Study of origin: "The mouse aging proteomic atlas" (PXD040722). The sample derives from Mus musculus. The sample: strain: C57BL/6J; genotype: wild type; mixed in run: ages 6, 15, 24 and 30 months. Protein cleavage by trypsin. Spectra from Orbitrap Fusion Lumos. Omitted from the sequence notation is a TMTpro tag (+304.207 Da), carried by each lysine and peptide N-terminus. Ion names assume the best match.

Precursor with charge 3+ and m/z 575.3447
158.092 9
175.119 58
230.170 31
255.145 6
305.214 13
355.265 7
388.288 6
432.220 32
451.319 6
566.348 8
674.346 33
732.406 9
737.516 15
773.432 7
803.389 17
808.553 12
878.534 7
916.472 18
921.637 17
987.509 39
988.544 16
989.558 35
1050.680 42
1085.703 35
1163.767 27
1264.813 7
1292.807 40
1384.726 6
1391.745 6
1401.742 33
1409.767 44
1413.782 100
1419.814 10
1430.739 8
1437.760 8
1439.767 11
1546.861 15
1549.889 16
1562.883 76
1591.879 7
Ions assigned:
175.12 → y1
1050.68 → b4
1292.81 → b6
987.51 → y8
674.35 → y5
432.22 → y3
1163.77 → b5
916.47 → y7
803.39 → y6
921.64 → b3
737.52 → b1
305.21 → tag ion
808.55 → b2
158.09 → y1-NH3
1264.81 → a6
What it could be:
1. KALELEQER: confident, 99%
Elemental formula: C63[13C]14H132N16[15N]4O23
Error: -0.1 ppm
Share of listed intensity explained: 42%
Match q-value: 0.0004
Species: Mus musculus
Observed mass: 1723.012 Da
Order taken from the database: Q7-E8